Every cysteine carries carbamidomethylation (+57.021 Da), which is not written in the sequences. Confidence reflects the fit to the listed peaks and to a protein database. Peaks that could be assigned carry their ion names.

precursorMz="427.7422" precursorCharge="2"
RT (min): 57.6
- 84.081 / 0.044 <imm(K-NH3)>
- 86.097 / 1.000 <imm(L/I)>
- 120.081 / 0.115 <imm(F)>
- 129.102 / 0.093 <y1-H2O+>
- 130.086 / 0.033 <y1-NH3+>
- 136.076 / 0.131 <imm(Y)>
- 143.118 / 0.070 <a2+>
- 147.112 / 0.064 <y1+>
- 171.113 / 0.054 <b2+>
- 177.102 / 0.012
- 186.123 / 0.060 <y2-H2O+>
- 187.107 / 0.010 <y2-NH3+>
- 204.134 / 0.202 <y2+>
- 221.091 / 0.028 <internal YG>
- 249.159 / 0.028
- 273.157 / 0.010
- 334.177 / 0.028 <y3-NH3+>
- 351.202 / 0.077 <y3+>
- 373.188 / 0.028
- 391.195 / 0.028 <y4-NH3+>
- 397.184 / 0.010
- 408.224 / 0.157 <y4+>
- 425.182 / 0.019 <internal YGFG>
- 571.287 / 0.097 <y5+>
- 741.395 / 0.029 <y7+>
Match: LGIYGFGK
Reliability: confident, 99%
Calculated mass: 853.4698 Da | Share of listed intensity explained: 96% | Backbone bonds with an ion: 7 of 7 | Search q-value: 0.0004 | Stretches of unproven order: none

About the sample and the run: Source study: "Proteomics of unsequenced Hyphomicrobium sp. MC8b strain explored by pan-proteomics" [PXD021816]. The sample was taken from Hyphomicrobium sp. MC8b. Recorded for this sample: strain: MC8b; material: cells; medium: mineral minimal medium; time: exponential phase; genome: PRJEB40967. Proteins were proteolysed with trypsin. The spectra were recorded on Q Exactive HF.